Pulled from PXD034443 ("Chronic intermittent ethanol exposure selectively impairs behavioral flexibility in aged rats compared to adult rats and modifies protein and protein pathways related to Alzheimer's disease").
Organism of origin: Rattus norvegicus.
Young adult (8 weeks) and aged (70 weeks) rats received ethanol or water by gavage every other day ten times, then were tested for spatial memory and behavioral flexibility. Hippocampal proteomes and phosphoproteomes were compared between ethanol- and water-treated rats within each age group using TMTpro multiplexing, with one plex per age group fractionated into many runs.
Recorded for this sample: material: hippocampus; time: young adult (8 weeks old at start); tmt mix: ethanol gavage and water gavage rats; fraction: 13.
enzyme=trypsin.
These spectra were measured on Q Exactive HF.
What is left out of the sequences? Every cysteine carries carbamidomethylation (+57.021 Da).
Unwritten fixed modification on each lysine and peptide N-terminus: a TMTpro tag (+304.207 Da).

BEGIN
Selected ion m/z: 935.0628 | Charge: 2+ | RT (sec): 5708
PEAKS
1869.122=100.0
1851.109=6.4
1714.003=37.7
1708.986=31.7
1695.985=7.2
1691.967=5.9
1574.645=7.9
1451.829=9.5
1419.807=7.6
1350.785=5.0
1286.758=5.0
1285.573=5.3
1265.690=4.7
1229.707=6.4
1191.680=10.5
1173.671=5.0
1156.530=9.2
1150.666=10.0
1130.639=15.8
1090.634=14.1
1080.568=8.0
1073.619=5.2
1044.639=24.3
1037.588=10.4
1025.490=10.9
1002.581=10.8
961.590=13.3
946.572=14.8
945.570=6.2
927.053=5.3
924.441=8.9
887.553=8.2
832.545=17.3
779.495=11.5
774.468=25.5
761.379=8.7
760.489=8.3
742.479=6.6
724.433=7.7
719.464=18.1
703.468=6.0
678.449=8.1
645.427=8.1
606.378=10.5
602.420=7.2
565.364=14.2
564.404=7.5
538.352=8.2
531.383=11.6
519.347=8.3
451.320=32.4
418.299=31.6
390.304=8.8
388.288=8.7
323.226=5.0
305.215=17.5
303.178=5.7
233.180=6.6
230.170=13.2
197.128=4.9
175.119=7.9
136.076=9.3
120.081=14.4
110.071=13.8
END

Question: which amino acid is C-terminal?
K = lysine.

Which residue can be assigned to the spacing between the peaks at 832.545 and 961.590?
Difference 129.045, in line with glutamate (E) (residue mass 129.043).

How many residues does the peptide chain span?
Its length is 11 residues.

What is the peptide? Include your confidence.
* LTSLLEETLNK, probability 99%

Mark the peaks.
intact tag (305.215) | a1 (390.304) | b1 (418.299) | y1 (451.320) | b2 (519.347) | y2 (565.364) | b3 (606.378) | y3 (678.449) | b4 (719.464) | y4 (779.495) | b5 (832.545) | b6 (961.590) | y6 (1037.588) | b7 (1090.634) | y7 (1150.666) | b8-H2O (1173.671) | b8 (1191.680) | b9-H2O (1286.758) | y9 (1350.785) | y10 (1451.829) | parent (1869.122)
Probably co-isolated: ILATGANVILTTGGIDDM[+15.9949]CLK (3+, m/z 934.19): b2 (531.383) | y2 (564.404) | b3 (602.420) | b4 (703.468) | y3 (724.433) | b5 (760.489) | b7 (945.570) | b8 (1044.639)